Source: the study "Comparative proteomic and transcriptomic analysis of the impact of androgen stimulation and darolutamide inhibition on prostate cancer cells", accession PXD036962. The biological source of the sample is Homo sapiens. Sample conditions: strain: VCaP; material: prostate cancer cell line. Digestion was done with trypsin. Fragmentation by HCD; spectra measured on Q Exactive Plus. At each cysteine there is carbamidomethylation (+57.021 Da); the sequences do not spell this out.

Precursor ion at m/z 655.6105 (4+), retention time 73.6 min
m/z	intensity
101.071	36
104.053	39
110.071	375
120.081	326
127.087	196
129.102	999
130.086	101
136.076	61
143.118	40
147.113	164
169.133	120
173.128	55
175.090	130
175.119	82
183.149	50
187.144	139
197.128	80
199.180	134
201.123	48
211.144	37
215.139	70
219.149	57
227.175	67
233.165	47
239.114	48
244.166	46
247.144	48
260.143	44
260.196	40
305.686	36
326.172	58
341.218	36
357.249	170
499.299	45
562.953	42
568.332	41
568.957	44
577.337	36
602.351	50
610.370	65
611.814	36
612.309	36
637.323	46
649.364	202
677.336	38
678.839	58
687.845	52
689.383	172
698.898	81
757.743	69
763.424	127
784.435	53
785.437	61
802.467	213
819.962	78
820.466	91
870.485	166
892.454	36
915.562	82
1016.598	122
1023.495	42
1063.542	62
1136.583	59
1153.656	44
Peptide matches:
1. AMKPVETHSLQMLHTILSTGSPLK | very likely
Monoisotopic mass: 2618.3924 Da | Precursor error: +7.8 ppm | Matched intensity: 52% | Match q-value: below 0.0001 | Source protein: Acetoacetyl-CoA synthetase (AACS, Q86V21) | Species: Homo sapiens | Measured neutral mass: 2618.413 Da | Order not fixed by the main ion series: A1-S9, T19-S21
Fragment assignments: y1-H2O+ at 129.102, imm(H) at 110.071, y8+ at 802.467, y7+ at 689.383, y3+ at 357.249, y1+ at 147.113, a2+ at 175.090, y14++ at 763.424, y10+ at 1016.598, y1-NH3+ at 130.086, y15++ isotope at 820.466, y15++ at 819.962, y8-NH3+ at 785.437, internal PVE at 326.172, y6+ at 602.351, y11+ at 1153.656, b15+++ at 568.957, y11-H2O++ at 568.332, y2+ at 260.196, imm(M) at 104.053, b12++ at 677.336, imm(Q) at 101.071, b11++ at 611.814, y11++ at 577.337